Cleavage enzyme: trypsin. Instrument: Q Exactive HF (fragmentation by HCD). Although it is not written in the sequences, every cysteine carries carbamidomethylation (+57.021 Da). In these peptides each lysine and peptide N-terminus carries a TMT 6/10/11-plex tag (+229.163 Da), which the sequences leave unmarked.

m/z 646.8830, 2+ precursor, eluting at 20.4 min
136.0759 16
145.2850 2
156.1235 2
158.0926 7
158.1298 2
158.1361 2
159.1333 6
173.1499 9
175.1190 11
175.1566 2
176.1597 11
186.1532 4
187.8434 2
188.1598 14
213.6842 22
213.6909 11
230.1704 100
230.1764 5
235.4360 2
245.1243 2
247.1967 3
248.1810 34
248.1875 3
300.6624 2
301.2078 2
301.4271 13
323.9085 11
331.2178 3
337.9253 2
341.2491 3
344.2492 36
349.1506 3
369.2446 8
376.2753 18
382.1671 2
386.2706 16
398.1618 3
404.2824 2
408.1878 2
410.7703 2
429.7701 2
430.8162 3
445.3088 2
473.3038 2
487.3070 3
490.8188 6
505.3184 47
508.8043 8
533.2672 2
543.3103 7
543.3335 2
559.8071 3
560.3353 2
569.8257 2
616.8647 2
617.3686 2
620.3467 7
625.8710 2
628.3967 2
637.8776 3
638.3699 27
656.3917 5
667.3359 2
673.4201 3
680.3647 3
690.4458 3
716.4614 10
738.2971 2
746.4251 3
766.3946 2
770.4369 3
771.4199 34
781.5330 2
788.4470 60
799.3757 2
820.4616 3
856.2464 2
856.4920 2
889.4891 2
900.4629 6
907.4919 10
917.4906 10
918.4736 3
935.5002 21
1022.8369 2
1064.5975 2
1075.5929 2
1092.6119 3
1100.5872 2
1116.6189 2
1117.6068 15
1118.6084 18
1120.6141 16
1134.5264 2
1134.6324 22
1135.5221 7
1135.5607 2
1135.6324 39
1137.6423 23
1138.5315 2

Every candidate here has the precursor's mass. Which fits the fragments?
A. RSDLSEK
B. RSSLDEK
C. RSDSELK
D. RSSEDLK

Candidate B. Per candidate, the matched b and y ions number 8 for A, 11 for B, 6 for C and 7 for D.

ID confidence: 99%
Explained peaks: tag ion = 230.1704; b_5 = 788.4470; y_2 = 505.3184; b_5-NH3 = 771.4199; prec-NH3^2 = 638.3699; y_1 = 376.2753; b_1 = 386.2706; b_6 = 917.4906; y_6 = 907.4919; b_3-NH3 = 543.3103; y_3 = 620.3467; b_6-NH3 = 900.4629; b_4-NH3 = 656.3917; b_5-H2O = 770.4369; prec-H2O^2 = 637.8776; b_4 = 673.4201; y_5 = 820.4616; y_2-H2O = 487.3070; b_3 = 560.3353; b_2 = 473.3038; y_6-H2O = 889.4891; a_2 = 445.3088